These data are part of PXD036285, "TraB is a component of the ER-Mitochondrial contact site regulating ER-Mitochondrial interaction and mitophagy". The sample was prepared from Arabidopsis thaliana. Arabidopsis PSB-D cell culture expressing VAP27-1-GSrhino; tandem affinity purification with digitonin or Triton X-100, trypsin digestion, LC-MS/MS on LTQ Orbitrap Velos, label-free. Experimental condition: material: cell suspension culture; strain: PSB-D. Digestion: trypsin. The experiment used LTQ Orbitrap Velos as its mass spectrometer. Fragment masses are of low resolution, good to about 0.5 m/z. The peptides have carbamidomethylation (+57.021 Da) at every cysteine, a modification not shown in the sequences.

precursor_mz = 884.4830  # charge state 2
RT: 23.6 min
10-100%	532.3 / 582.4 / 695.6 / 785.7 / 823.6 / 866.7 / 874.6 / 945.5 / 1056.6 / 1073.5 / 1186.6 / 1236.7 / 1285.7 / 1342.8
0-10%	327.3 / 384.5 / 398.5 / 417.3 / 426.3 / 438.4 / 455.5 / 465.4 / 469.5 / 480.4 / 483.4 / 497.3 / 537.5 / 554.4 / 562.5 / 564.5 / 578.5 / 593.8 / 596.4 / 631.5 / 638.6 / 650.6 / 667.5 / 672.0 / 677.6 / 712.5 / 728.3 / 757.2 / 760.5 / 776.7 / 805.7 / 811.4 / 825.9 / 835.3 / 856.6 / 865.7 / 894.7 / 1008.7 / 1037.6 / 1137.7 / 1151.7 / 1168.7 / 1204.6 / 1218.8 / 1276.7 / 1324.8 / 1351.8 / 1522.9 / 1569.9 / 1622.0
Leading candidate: VVGGLGVIQANEVDGNVK
Probability correct: 99%
PTMs: none | Chemical formula: C76H130N22O26 | Calculated mass: 1766.9527 Da | Mass error: -0.7 ppm | Intensity explained: 87% | Measured neutral mass: 1766.951 Da | Order not fixed by the main ion series: G4-L5, G15-N16
Peak labels: 398.5 [a5] | 417.3 [y4] | 426.3 [b5] | 455.5 [a6] | 465.4 [b6-H2O] | 483.4 [b6] | 532.3 [y5] | 537.5 [y10++] | 554.4 [a7] | 564.5 [b7-H2O] | 582.4 [b7] | 631.5 [y6] | 667.5 [a8] | 672.0 [y13++] | 677.6 [b8-H2O] | 695.6 [b8] | 757.2 [y15++] | 760.5 [y7] | 785.7 [y16++] | 805.7 [b9-H2O] | 823.6 [b9] | 866.7 [a10] | 874.6 [y8] | 894.7 [b10] | 945.5 [y9] | 1008.7 [b11] | 1056.6 [y10-NH3] | 1073.5 [y10] | 1137.7 [b12] | 1168.7 [y11-H2O] | 1186.6 [y11] | 1218.8 [b13-H2O] | 1236.7 [b13] | 1285.7 [y12] | 1324.8 [y13-H2O] | 1342.8 [y13] | 1351.8 [b14] | 1522.9 [b16] | 1569.9 [y16] | 1622.0 [b17]